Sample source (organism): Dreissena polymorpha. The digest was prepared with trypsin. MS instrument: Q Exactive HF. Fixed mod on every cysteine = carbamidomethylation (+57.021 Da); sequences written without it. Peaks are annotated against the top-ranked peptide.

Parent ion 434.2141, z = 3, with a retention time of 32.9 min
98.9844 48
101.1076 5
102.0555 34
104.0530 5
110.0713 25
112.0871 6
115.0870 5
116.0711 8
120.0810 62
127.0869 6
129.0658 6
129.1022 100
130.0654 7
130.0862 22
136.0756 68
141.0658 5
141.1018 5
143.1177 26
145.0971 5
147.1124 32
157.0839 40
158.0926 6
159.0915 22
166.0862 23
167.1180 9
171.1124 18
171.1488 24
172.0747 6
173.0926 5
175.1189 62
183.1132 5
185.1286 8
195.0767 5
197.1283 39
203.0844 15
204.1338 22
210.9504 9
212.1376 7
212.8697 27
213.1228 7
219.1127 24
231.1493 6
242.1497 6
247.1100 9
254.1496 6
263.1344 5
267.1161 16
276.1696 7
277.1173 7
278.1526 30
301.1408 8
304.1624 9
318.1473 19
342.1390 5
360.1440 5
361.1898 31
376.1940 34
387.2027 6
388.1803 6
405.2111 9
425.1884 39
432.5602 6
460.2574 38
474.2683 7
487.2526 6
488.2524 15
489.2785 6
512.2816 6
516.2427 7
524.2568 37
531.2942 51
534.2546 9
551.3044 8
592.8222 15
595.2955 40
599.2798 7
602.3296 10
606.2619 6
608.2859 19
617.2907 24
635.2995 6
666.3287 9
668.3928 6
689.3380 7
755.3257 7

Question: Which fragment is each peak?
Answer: a1 = 101.11, imm(E) = 102.06, imm(M) = 104.05, imm(F) = 120.08, y1-H2O = 129.10, y1-NH3 = 130.09, y1 = 147.11, internal AAV = 242.15, b2 = 276.17, y2 = 278.15, internal AVM[Oxidation] = 318.15, y3-CH4SO = 361.19, b3-H2O = 387.20, b3 = 405.21, y3 = 425.19, y4-CH4SO = 460.26, b4-H2O = 516.24, y4 = 524.26, y5-CH4SO = 531.29, b4 = 534.25, y5 = 595.30, y6-CH4SO = 602.33, b5-H2O = 617.29, b5 = 635.30, y6 = 666.33

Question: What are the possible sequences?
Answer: KFEETAAVM[Oxidation]MK (confidence 90%) / KFEETAAVMM[Oxidation]K (confidence 5%)

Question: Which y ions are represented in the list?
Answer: y1, y2, y3, y4, y5 and y6.

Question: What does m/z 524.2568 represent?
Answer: The identity of the m/z 524.2568 peak is y4: the last 4 residues (VMMK), charge 1+.